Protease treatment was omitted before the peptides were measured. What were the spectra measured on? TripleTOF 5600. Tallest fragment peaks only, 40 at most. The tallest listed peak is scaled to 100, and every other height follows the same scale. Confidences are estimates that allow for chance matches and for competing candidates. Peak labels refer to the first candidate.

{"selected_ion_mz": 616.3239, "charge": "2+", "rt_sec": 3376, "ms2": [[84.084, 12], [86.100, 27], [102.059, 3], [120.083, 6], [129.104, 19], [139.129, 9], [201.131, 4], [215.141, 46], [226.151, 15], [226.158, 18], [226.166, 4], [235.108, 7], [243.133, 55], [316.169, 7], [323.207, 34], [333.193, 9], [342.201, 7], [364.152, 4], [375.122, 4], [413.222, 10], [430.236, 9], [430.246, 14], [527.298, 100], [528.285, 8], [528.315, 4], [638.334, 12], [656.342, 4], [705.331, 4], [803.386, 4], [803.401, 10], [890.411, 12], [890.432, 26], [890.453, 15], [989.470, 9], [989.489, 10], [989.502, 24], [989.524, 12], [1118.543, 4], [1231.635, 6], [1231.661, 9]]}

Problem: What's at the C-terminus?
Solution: The residue is tryptophan (W).

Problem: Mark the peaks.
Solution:
ion	m/z
y2 +KW	333.193
y3 +P	430.246
y4 +P	527.298
y5 +E	656.342
y6 +F	803.401
y7 +S	890.432
y8 +V	989.502
y9 +E	1118.543
b2 +LE	243.133
b3 +V	342.201
y2-NH3	316.169
y3-NH3	413.222
y5-H2O	638.334
a2	215.141
precursor	1231.635
SF internal	235.108
PPK internal	323.207
SFE internal	364.152
immonium F	120.083

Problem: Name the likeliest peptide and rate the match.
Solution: LEVSFEPPKW
How sure: 0.99

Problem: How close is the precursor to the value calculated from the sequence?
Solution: The calculated m/z is 616.3215, so the error is +3.9 ppm.

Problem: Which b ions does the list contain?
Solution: b2 and b3.